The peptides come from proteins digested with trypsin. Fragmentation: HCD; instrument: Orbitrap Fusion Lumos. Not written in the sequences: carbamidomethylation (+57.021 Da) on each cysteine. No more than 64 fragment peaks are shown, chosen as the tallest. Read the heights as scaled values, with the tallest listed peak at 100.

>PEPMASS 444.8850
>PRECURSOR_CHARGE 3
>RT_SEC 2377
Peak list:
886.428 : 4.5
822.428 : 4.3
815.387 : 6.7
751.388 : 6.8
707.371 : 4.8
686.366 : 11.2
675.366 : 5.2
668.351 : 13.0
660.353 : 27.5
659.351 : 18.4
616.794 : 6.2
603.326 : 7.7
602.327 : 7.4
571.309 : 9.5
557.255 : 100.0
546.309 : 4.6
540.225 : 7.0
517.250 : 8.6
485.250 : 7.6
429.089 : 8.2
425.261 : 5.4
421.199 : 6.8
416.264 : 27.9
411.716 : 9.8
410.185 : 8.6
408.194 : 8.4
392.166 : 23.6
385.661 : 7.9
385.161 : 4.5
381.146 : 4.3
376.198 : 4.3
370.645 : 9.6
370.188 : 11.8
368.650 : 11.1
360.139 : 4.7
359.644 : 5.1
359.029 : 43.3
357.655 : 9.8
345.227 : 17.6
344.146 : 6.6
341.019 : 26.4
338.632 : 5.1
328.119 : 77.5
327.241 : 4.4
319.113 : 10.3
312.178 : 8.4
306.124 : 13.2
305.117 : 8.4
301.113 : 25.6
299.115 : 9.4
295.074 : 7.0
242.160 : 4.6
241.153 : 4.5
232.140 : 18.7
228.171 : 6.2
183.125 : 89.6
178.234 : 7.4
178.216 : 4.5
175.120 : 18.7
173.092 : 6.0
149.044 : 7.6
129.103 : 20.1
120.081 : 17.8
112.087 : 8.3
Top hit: EAVFAM[Oxidation]ENIHR
Assignment confidence: 0.90
Molecular formula: C57H89N17O18S
Calculated mass: 1331.6292 Da
Precursor error: +3.0 ppm
Matched intensity: 14%
Bond coverage: 7 of 10
Observed mass: 1331.633 Da
Residues whose order the peaks leave open: E1-V3, E7-N8
Peak labels:
imm R-NH3: 112.087
imm F: 120.081
a2: 173.092
y1: 175.120
y2: 312.178
y6-CH4SO²⁺: 376.198
y6²⁺: 408.194
y3: 425.261
y8-CH4SO²⁺: 485.250
y8²⁺: 517.250
y5: 668.351
y6-CH4SO: 751.388
y6: 815.387
y7-CH4SO: 822.428
y7: 886.428
Probable co-eluting peptide: VKVDEVGGEALGR (3+), giving b2 228.171, y2 232.140, b3 327.241, y3 345.227, y4 416.264, b5 571.309, y6 602.327, y7 659.351